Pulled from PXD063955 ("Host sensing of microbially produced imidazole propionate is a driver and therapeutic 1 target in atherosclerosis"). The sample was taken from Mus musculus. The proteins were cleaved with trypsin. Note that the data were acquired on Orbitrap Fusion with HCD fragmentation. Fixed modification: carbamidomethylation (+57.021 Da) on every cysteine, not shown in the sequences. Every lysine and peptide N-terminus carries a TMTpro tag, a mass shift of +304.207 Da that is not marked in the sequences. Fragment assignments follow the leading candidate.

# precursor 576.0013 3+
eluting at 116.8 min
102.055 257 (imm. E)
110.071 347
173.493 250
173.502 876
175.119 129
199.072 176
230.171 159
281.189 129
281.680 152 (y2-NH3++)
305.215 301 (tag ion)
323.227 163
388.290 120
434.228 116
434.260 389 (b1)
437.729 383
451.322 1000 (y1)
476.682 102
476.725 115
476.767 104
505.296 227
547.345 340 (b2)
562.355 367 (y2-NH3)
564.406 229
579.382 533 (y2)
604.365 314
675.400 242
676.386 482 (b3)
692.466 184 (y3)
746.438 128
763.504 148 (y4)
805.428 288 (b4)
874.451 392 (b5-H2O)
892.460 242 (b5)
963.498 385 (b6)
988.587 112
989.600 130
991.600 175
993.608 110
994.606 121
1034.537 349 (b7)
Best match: ELEESAAIQK, 99%
Intensity explained: 54%
Organism: Mus musculus